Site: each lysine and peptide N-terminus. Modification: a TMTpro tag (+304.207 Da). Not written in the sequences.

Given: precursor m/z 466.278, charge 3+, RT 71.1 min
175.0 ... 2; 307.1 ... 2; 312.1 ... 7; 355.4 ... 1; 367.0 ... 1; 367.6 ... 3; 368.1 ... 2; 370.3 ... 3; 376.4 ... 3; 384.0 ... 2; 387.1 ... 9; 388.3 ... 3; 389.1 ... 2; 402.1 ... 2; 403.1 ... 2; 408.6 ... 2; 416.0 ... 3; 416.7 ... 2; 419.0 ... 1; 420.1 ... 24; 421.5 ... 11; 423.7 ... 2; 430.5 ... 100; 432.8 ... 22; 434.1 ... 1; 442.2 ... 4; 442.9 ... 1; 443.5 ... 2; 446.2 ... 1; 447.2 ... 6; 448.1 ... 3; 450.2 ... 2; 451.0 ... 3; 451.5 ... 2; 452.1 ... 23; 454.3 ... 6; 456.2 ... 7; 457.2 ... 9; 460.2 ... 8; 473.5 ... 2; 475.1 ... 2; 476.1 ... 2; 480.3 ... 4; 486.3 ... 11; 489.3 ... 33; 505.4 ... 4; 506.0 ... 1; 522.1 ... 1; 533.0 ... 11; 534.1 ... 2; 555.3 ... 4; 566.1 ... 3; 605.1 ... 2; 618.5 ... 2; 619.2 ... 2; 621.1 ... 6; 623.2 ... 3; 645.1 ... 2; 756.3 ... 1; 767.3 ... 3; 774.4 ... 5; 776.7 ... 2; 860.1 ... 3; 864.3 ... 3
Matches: {"DIPGSHVVIR": "firm"}
PTMs: only the fixed ones
Formula: C56[13C]7H106N16[15N]2O17
Calculated monoisotopic mass: 1395.8159 Da
Bond coverage: 7 of 9
Observed mass: 1395.812 Da
Peak annotations: 387.1 y3 +VIR; 486.3 y4 +V; 623.2 y5 +H; 312.1 y5 2+; 767.3 y7 +GS; 864.3 y8 +P; 432.8 y8 2+; 489.3 y9 2+ +I; 420.1 b1 +D; 533.0 b2 +I; 774.4 b5 +PGS; 456.2 b6 2+ +H; 555.3 b8 2+ +VV; 534.1 b2 iso1

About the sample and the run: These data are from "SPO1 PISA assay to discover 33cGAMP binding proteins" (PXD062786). The analysed material came from Bacillus phage SPO1. The study asks which proteins in Bacillus phage SPO1-infected cell lysate bind the bacterial immune signal 3′3′-cGAMP, as part of discovering the anti-CBASS protein Acb4. Lysates were incubated with buffer, 3′3′-cGAMP or 3′3′-cGG, heated across a temperature gradient, and the soluble proteins were compared by TMT-multiplexed proteome integral solubility alteration (PISA) proteomics. Recorded for this sample: material: phage-infected cell lysate; extract: soluble protein after heat treatment (PISA); multiplexed conditions: buffer control, 3′3′-cGAMP 200 µM, 3′3′-cGG 200 µM; heat gradient 48–58 °C. The protein sample was treated with trypsin for digestion. For these measurements the instrument was Orbitrap Eclipse and fragmentation was done by CID. Fragment masses are of low resolution, good to about 0.5 m/z.